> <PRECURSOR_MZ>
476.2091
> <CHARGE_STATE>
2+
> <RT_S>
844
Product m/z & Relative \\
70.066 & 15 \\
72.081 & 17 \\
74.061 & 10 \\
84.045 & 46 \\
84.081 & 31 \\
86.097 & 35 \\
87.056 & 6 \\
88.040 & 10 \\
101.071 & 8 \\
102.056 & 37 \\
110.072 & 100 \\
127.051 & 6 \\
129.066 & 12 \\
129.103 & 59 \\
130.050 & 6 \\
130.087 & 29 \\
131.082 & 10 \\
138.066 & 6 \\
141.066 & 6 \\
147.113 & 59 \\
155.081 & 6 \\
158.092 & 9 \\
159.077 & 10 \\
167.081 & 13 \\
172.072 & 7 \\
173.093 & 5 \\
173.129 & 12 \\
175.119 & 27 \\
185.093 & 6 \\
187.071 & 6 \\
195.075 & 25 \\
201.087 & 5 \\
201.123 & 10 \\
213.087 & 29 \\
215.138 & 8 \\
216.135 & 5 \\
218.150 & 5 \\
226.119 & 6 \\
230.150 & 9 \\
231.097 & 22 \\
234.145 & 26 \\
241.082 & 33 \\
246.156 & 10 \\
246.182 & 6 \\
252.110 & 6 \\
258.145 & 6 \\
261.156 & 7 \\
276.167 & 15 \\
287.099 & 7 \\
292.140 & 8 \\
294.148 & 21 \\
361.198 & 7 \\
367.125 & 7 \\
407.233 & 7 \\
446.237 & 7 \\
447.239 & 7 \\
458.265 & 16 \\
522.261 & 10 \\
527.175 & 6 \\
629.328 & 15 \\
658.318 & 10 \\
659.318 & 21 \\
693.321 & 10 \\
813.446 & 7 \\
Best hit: EEGNDLM(+15.99)K (prob. 99%)
Modifications: oxidation on M7 | Elemental formula: C37H62N10O17S | Theoretical neutral mass: 950.4015 Da | Intensity explained: 46% | Bond coverage: 5 of 7 | Species: Caenorhabditis elegans | Neutral mass: 950.404 Da
Peak annotations: 84.045 (imm(E-18)), 84.081 (imm(K-17)), 86.097 (imm(L/I)), 87.056 (imm(N)), 88.040 (imm(D)), 102.056 (a1), 129.103 (y1-18), 130.087 (y1-17), 147.113 (y1), 230.150 (y2-64), 231.097 (a2), 241.082 (b2-18), 287.099 (internal-GND), 294.148 (y2), 407.233 (y3), 458.265 (y4-64), 522.261 (y4), 527.175 (b5-18), 629.328 (y6-64), 693.321 (y6)

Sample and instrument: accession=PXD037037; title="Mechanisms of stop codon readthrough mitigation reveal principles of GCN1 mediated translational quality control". The study's record names Caenorhabditis elegans and Homo sapiens. Proteins were proteolysed with trypsin. The peptide ions were fragmented by HCD; the mass spectrometer was Q Exactive HF.